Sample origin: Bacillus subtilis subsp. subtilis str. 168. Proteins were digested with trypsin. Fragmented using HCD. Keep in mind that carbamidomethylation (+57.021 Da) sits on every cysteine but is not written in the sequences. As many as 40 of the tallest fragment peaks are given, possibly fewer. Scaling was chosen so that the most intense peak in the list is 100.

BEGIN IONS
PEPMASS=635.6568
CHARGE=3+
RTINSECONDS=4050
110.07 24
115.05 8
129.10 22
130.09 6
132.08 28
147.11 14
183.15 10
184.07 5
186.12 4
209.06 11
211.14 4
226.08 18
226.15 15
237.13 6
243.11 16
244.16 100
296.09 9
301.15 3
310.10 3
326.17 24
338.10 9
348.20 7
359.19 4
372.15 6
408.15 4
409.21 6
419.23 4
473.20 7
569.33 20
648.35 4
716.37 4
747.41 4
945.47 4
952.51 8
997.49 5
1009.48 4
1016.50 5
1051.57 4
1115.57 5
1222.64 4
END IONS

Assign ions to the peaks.
147.11: y(1)
244.16: y(2)
359.19: y(3)
569.33: y(5)
716.37: y(6)
1016.50: y(9)
1115.57: y(10)
243.11: b(2)
372.15: b(3)
129.10: y(1)-H2O
130.09: y(1)-NH3
226.15: y(2)-H2O
952.51: y(9)-CH4SO
1051.57: y(10)-CH4SO
226.08: b(2)-NH3
183.15: int. PI-CO
211.14: int. PI
237.13: int. HV
301.15: int. VSN
326.17: int. PLD
348.20: int. PIH
473.20: int. M[+15.9949]PLD
648.35: int. PIHVSN
110.07: Imm-H

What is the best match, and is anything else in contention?
NQEAPIHVSNVM[+15.9949]PLDPK (confident)

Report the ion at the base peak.
You are looking at y(2) at m/z 244.16, which corresponds to the last 2 residues (PK), charge 1+.

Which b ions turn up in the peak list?
b2 and b3.

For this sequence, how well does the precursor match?
m/z calculated: 635.6560. Resulting error: +1.2 ppm.

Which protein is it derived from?
Large ribosomal subunit protein uL24 (rplX, P0CI78), residues 58 to 74.